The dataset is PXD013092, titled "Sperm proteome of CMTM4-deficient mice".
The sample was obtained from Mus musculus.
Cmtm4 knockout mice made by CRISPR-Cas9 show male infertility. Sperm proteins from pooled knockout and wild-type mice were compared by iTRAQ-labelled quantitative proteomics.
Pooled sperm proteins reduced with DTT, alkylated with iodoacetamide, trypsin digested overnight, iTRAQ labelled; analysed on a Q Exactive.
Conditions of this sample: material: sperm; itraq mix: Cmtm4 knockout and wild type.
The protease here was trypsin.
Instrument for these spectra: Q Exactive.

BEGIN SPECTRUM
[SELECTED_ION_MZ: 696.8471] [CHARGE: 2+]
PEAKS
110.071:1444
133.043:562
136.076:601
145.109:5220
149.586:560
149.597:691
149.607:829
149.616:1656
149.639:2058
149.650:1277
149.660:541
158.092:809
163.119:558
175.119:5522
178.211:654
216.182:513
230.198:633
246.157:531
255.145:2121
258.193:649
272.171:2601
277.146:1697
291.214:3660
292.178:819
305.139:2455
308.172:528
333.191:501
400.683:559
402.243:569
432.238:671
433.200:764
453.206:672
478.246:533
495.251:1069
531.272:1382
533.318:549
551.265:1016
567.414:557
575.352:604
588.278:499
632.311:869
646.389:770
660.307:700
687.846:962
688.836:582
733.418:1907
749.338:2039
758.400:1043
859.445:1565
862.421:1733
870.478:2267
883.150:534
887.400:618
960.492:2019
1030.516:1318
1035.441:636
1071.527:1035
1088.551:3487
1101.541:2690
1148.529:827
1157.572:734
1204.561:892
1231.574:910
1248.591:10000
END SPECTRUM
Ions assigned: 175.12 -> y1, 272.17 -> y2, 531.27 -> y4, 758.40 -> y6, 859.45 -> y7, 960.49 -> y8, 1088.55 -> y9, 305.14 -> b1, 433.20 -> b2, 749.34 -> b5, 862.42 -> b6, 158.09 -> y1-NH3, 255.15 -> y2-NH3, 1071.53 -> y9-NH3, 277.15 -> a1, 687.85 -> precursor-H2O²⁺, 133.04 -> imm C(cam), 145.11 -> intact tag
Candidates:
* (+144.10)-C(+57.02)QTTNIC(+57.02)VPR (confidence 99%)
PTMs: an iTRAQ 4-plex tag on the N-terminus, carbamidomethylation on C1 and carbamidomethylation on C7 | Formula: C53[13C]3H97N18[15N]O18S2 | Calculated mass: 1391.6771 Da | Intensity explained: 41% | Protein's organism: Mus musculus | Observed mass: 1391.680 Da